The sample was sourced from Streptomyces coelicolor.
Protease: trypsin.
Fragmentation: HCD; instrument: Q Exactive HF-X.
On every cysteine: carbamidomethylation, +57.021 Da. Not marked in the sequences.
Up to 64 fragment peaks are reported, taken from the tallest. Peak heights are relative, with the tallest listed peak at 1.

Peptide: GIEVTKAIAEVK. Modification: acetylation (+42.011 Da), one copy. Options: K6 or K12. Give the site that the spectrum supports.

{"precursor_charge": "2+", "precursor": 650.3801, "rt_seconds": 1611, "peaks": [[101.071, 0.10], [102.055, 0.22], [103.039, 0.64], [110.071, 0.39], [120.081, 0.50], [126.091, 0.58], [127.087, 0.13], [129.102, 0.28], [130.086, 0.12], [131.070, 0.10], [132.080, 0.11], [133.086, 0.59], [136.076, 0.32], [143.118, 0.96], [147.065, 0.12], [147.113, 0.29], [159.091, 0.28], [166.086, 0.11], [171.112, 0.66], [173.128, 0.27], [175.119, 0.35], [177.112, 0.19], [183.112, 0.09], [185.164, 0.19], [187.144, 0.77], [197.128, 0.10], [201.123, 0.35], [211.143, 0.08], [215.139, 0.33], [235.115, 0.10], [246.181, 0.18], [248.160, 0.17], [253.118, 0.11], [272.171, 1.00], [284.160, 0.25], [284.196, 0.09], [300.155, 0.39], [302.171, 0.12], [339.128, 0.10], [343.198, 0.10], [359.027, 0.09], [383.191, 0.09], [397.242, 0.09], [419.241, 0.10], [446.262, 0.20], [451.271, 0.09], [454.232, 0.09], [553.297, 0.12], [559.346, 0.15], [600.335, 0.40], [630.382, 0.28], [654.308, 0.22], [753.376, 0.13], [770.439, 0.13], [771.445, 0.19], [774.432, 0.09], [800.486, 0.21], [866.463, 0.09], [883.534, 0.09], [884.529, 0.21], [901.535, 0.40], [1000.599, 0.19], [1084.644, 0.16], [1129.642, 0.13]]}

There is a fit between y1 at 147.113, y4 at 446.262 and y6 at 630.382 and K6, and none between y1 at 147.113, y4 at 446.262 and y6 at 630.382 and K12. K6 bears the modification, and the peptide is GIEVTK[+42.0106]AIAEVK.

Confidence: very strong
Identified fragments: {"immonium E": 102.055, "immonium K(ac)-17": 126.091, "y1-18": 129.102, "y1-17": 130.086, "a2": 143.118, "y1": 147.113, "b2": 171.112, "y2": 246.181, "b3": 300.155, "int TK[+42.0106]A": 343.198, "b8-17^2+": 419.241, "y4": 446.262, "y8^2+": 451.271, "y5": 559.346, "y6": 630.382, "y7": 800.486, "y8": 901.535, "y9": 1000.599, "y10": 1129.642}